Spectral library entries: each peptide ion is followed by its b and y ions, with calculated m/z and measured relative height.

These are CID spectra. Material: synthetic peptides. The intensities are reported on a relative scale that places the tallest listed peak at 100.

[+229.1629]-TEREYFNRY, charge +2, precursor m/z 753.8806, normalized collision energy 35
331.218 3 b1
338.182 1 y2
452.225 1 y3
460.260 11 b2
524.254 9 y7^2
528.272 1 b6^2
585.293 5 b7^2
588.775 1 y8^2
599.294 6 y4
616.362 5 b3
663.344 100 b8^2
762.357 12 y5
891.400 8 y6
908.468 1 b5
1047.501 7 y7
1055.536 2 b6
1169.579 6 b7

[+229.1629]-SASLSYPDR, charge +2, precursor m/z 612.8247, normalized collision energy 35
175.119 40 y1
290.146 13 y2
317.202 43 b1
387.199 51 y3
388.239 74 b2
454.727 4 y8^2
475.271 21 b3
550.262 27 y4
588.355 66 b4
637.294 19 y5
675.387 84 b5
750.378 9 y6
837.410 18 y7
838.451 100 b6
908.447 27 y8
1050.531 79 b8

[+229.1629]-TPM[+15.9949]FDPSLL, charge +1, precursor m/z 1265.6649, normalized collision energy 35
429.271 2 y4
575.306 1 b3
691.366 1 y6
722.374 3 b4
837.401 100 b5
838.401 3 y7
935.454 21 y8
1021.486 3 b7
1134.570 21 b8

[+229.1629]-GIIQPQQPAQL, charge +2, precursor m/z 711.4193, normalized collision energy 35
260.160 3 y2
400.276 2 b2
428.250 51 y4
513.360 19 b3
556.309 7 y5
641.418 56 b4
781.420 44 y7
866.530 10 b6
909.479 14 y8
994.588 100 b7
1022.563 2 y9
1162.678 7 b9

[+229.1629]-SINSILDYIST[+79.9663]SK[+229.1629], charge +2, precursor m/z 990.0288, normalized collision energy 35
317.202 2 b1
376.276 20 y1
430.286 5 b2
463.308 28 y2
504.254 1 y6^2
544.329 9 b3
561.768 2 y7^2
618.310 2 y8^2
631.361 6 b4
644.322 3 y3
674.852 4 y9^2
718.368 9 y10^2
731.354 5 y4
744.445 16 b5
775.389 2 y11^2
831.931 7 y12^2
844.438 10 y5
857.529 19 b6
972.556 100 b7
1007.501 18 y6
1122.528 5 y7
1135.620 7 b8
1235.612 7 y8
1248.704 24 b9
1335.736 5 b10
1348.696 1 y9
1435.728 5 y10
1603.782 3 b12

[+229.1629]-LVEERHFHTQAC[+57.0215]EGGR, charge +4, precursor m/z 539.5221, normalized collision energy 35
175.119 1 y1
289.162 10 y3
343.254 2 b1
380.884 4 b7^3
389.169 1 y7^2
418.204 11 y4
426.570 4 b8^3
428.758 6 b5^2
433.860 2 y11^3
439.693 12 y8^2
442.323 2 b2
460.252 12 b9^3
485.893 11 y12^3
497.288 26 b6^2
502.939 23 b10^3
508.222 9 y9^2
526.618 24 b11^3
528.908 100 y13^3
570.822 7 b7^2
571.365 46 b3
571.922 19 y14^3
578.235 13 y5
579.961 6 b12^3
581.757 3 y10^2
604.945 2 y15^3
622.975 12 b13^3
639.351 38 b8^2
641.983 5 b14^3
649.272 26 y6
650.286 13 y11^2
660.990 5 b15^3
689.875 3 b9^2
700.408 4 b4
728.337 1 y12^2
753.904 4 b10^2
777.331 5 y7
789.423 3 b11^2
878.378 2 y8

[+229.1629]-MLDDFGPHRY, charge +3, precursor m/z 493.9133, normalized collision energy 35
182.081 2 y1
238.124 3 y3^2
286.651 21 y4^2
315.161 14 y5^2
338.182 6 y2
361.211 1 b1
388.696 100 y6^2
446.209 16 y7^2
474.295 8 b2
475.241 74 y3
571.779 19 b8^2
572.294 19 y4
589.322 12 b3
629.315 13 y5
649.829 3 b9^2
704.349 66 b4
851.417 3 b5
908.439 4 b6